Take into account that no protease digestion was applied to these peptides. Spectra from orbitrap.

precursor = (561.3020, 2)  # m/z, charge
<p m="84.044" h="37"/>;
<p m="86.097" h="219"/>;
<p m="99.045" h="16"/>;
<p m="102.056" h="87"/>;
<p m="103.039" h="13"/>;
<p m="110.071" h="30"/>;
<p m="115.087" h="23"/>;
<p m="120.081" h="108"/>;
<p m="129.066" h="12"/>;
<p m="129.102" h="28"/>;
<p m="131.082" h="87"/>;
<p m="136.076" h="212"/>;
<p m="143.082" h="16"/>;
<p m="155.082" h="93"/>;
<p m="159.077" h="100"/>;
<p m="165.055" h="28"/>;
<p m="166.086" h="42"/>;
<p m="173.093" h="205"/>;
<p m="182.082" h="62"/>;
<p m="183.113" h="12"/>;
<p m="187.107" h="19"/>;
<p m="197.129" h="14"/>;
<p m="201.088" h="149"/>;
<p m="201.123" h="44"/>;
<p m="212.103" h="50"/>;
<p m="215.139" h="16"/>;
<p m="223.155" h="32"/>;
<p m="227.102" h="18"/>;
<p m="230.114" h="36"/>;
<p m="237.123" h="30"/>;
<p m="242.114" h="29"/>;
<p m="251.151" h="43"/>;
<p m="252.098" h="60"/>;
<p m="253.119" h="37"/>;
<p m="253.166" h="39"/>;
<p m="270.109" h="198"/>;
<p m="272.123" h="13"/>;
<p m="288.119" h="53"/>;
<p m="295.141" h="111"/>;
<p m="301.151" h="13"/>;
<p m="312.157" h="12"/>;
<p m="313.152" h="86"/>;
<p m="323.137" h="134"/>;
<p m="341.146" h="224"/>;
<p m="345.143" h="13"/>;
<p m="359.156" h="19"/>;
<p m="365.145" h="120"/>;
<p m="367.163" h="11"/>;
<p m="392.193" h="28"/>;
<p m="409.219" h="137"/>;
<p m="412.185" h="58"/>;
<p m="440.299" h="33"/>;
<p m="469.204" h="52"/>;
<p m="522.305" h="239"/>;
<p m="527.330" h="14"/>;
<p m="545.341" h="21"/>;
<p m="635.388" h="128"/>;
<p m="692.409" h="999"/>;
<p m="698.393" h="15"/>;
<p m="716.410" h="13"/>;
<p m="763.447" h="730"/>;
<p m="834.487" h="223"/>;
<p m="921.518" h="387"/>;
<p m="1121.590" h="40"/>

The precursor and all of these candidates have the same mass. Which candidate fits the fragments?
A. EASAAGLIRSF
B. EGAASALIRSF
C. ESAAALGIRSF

Best fit: A
For the b and y ions, the match counts are 12 for A, 5 for B and 9 for C.

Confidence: very high, 99%
Fragment assignments:
ion	m/z
y1	166.086
y2	253.119
y3	409.219
y4	522.305
y5	635.388
y6	692.409
y7	763.447
y8	834.487
y9	921.518
b2	201.088
b3	288.119
b4	359.156
y3-NH3	392.193
b3-H2O	270.109
b4-H2O	341.146
b5-H2O	412.185
b6-H2O	469.204
a1	102.056
a2	173.093
p	1121.590
internal AA-CO	115.087
internal AG	129.066
internal AS-CO	131.082
internal AA	143.082
internal AS	159.077
internal ASA-H2O	212.103
internal ASA	230.114
internal ASAA	301.151
internal GLIR	440.299
Imm-E-H2O	84.044
Imm-L/I	86.097
Imm-F	120.081